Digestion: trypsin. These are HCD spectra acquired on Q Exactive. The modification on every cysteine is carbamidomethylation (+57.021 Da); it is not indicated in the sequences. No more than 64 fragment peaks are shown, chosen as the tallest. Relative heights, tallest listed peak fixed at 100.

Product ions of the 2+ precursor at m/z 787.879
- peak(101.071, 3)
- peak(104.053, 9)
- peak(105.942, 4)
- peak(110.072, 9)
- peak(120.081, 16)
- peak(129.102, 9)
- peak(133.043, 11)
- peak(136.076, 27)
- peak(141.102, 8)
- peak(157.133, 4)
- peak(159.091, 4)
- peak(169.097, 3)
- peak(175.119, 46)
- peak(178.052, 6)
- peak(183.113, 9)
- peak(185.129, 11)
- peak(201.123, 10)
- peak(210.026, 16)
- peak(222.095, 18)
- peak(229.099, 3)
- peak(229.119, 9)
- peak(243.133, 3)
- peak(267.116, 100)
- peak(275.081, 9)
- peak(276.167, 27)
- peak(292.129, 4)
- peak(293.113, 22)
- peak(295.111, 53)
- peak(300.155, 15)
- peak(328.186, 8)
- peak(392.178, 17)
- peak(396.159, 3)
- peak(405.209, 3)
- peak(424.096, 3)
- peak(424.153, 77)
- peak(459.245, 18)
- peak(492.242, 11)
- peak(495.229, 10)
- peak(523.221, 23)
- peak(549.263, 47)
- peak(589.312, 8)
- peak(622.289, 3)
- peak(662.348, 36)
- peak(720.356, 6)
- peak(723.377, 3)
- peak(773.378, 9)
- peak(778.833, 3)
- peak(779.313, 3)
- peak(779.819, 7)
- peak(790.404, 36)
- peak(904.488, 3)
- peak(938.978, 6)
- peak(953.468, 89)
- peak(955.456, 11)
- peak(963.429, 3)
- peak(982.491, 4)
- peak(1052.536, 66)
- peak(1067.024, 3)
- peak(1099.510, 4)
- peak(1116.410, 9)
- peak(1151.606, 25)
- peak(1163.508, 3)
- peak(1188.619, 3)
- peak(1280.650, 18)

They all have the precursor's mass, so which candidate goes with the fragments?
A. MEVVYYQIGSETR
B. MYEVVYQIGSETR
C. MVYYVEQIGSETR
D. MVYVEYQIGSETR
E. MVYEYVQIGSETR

Answer: B (MYEVVYQIGSETR). Per candidate, the matched b and y ions number 9 for A, 15 for B, 7 for C, 9 for D and 9 for E.

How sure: confident
Annotation: 175.119 y1, 276.167 y2, 405.209 y3, 492.242 y4, 549.263 y5, 662.348 y6, 790.404 y7, 953.468 y8, 1052.536 y9, 1151.606 y10, 1280.650 y11, 295.111 b2, 424.153 b3, 523.221 b4, 622.289 b5, 773.378 y7-NH3, 267.116 a2, 396.159 a3, 495.229 a4, 201.123 int. EV-CO, 229.119 int. EV, 292.129 int. YQ, 293.113 int. YE, 328.186 int. EVV, 101.071 immonium Q, 104.053 immonium M, 136.076 immonium Y